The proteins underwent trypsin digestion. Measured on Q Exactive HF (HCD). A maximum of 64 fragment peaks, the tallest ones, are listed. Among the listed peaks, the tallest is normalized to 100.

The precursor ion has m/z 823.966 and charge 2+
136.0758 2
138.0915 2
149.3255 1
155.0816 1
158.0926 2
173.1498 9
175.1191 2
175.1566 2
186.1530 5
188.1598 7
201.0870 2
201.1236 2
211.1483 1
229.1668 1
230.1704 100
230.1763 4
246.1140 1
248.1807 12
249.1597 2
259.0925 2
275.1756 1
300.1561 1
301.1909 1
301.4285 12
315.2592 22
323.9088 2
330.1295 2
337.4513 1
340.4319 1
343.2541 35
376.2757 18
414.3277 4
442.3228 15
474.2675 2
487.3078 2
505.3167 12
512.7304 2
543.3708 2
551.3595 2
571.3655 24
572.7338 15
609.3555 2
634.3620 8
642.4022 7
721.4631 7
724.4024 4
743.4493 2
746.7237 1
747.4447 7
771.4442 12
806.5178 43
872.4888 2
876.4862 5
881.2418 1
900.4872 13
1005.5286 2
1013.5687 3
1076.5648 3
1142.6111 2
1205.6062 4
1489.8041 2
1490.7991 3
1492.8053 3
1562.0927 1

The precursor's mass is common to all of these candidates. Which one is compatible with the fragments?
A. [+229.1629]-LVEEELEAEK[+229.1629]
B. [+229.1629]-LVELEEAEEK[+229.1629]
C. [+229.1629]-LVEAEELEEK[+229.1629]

C fits best.

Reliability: 0.99
Ions assigned:
m/z 201.0870: int. EA
m/z 230.1704: cleaved tag
m/z 259.0925: int. EE
m/z 300.1561: int. VEA
m/z 315.2592: a1
m/z 330.1295: int. EAE
m/z 343.2541: b1
m/z 376.2757: y1
m/z 414.3277: a2
m/z 442.3228: b2
m/z 487.3078: y2-18
m/z 505.3167: y2
m/z 543.3708: a3
m/z 571.3655: b3
m/z 634.3620: y3
m/z 642.4022: b4
m/z 743.4493: a5
m/z 747.4447: y4
m/z 771.4442: b5
m/z 872.4888: a6
m/z 876.4862: y5
m/z 900.4872: b6
m/z 1005.5286: y6
m/z 1013.5687: b7
m/z 1076.5648: y7
m/z 1142.6111: b8
m/z 1205.6062: y8